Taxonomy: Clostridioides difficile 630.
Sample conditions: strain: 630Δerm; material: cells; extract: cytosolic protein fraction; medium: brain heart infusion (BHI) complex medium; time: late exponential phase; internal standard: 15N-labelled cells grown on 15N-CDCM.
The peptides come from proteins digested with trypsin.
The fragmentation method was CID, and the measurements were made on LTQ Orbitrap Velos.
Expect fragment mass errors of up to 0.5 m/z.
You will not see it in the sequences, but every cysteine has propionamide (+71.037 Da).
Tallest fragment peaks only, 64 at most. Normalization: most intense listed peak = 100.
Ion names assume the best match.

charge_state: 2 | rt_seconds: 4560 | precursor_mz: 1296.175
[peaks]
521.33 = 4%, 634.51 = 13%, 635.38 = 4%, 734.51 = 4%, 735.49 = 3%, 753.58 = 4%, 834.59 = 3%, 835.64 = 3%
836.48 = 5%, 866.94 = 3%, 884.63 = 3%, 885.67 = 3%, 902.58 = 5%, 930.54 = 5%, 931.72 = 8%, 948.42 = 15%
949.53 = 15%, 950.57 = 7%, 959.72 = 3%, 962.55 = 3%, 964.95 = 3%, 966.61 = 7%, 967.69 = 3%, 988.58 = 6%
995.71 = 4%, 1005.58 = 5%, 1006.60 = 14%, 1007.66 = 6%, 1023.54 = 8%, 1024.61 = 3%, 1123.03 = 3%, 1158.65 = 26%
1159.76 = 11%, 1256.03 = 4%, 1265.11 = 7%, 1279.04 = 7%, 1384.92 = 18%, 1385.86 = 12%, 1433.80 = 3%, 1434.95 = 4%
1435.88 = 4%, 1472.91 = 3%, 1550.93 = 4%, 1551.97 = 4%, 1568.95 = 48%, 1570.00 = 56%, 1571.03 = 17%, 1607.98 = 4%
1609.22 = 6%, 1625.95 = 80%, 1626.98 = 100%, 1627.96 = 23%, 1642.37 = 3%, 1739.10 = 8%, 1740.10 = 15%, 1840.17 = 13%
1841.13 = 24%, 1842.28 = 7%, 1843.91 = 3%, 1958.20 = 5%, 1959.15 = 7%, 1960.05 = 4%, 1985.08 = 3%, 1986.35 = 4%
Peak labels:
mz,ion
1626.98,b15-H2O
1625.95,y15
1570.00,y14+i
1568.95,y14
1158.65,y10
1841.13,b17-H2O
1384.92,y12
949.53,b8-NH3
1740.10,b16-H2O
948.42,b8-H2O
1006.60,b9-NH3
634.51,y5
1840.17,y17
1385.86,y12+i
1159.76,y10+i
1023.54,b9
1739.10,y16
966.61,b8
950.57,b8-NH3+i
1842.28,b17-H2O+i
1007.66,b9-NH3+i
1005.58,b9-H2O
836.48,b7-NH3
930.54,y8-NH3
1958.20,b18
521.33,y4
1550.93,y14-H2O
995.71,a9
1607.98,y15-H2O
635.38,y5+i
734.51,b6-H2O
834.59,y7
967.69,b8+i
1024.61,b9+i
1433.80,b13
1985.08,y18-H2O
Peptide matches:
1. M[Oxidation]LNTLYTLGPSPEPNLTVLWSTK, very likely
Chemical formula: C118H187N27O36S; Explained intensity: 79%; Bonds covered: 9 of 22; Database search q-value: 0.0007; Protein's organism: Clostridioides difficile; Precursor neutral mass: 2590.335 Da; Residues the ladder does not order: M1-Y6, P10-S11, P12-E13, P14-L16, T17-V18, W20-K23